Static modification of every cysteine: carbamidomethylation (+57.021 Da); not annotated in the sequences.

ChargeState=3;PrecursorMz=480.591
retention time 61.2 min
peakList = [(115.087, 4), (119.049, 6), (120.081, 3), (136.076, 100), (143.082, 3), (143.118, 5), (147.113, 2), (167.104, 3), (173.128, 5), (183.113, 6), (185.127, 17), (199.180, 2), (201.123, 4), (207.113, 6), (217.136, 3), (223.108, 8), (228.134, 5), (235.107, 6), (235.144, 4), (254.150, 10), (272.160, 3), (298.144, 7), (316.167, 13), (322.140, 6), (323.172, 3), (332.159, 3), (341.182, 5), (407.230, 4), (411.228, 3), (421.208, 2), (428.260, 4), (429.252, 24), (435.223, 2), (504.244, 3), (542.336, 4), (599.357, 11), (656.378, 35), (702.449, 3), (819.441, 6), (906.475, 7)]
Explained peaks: [(185.13, "y1 +R[Label:13C(6)15N(4)]"), (316.17, "y2 +M"), (429.25, "y3 +L"), (542.34, "y4 +L"), (599.36, "y5 +G"), (656.38, "y6 +G"), (819.44, "y7 +Y"), (906.48, "y8 +S"), (201.12, "b2 +LS"), (272.16, "b3 +A"), (435.22, "b4 +Y"), (183.11, "b2-H2O"), (254.15, "b3-H2O"), (173.13, "a2"), (407.23, "a4"), (207.11, "internal-AY-CO"), (228.13, "internal-GGL"), (235.11, "internal-AY"), (322.14, "internal-SAY"), (421.21, "internal-SAYV"), (136.08, "Y immonium")]
Best match: LSAYVSYGGLLMR[Label:13C(6)15N(4)] (99%)
Modified residues: a heavy SILAC label on R13
Molecular formula: C59[13C]6H104N12[15N]4O18S
Share of listed intensity explained: 79%
Bond coverage: 11 of 12
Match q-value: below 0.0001
Taxon: Homo sapiens

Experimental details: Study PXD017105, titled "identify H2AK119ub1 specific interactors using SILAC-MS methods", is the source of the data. Taxonomy: Homo sapiens. Recorded for this sample: strain: HEK293T; material: nuclear extract pull-down; extract: mononucleosome pull-down, in-gel digest; bait: H2AK119ub1 mononucleosome and unmodified H2A mononucleosome mixed. Proteins were subjected to digestion with trypsin. Spectra were acquired by HCD fragmentation; the instrument was Q Exactive.